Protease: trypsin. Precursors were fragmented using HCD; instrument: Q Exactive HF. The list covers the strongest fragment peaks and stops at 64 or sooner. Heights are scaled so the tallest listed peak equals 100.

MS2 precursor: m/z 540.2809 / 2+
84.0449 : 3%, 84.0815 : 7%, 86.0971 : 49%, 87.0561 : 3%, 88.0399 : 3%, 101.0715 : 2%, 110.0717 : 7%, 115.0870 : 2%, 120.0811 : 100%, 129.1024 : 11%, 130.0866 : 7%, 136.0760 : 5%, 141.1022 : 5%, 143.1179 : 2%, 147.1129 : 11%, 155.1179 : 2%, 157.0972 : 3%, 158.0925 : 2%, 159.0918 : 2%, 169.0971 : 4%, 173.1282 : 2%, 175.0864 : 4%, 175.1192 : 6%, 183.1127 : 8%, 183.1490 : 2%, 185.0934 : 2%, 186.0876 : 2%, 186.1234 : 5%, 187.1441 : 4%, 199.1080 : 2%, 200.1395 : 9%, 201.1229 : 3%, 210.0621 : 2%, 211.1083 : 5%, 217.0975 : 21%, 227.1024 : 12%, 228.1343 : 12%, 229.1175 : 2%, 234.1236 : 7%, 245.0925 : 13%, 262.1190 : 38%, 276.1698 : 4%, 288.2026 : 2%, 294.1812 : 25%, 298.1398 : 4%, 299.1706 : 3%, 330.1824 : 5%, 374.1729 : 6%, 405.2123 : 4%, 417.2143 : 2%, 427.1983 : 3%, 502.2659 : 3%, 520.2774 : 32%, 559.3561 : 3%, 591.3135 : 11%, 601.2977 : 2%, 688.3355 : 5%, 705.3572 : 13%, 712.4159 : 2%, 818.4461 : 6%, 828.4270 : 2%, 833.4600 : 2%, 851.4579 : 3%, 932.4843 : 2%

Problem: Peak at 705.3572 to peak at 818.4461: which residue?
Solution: Observed difference: 113.0889. Matching residue: leucine or isoleucine (L/I). Residue mass: 113.0841.

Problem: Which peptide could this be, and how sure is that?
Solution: FNINAPEFK (confident)

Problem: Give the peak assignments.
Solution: 84.04 = imm(E-H2O); 84.08 = imm(K-NH3); 86.10 = imm(L/I); 87.06 = imm(N); 120.08 = imm(F); 129.10 = y1-H2O; 130.09 = y1-NH3; 141.10 = internal-AP-CO; 147.11 = y1; 158.09 = internal-NA-CO; 169.10 = internal-AP; 186.09 = internal-NA; 199.11 = internal-PE-CO; 200.14 = internal-NI-CO; 227.10 = internal-PE; 228.13 = internal-NI; 234.12 = a2; 245.09 = b2-NH3; 262.12 = b2; 276.17 = y2-H2O; 294.18 = y2; 298.14 = internal-APE; 299.17 = internal-INA; 374.17 = internal-PEF; 405.21 = y3-H2O; 502.27 = y4-H2O; 520.28 = y4; 591.31 = y5; 688.34 = y6-NH3; 705.36 = y6; 818.45 = y7; 932.48 = y8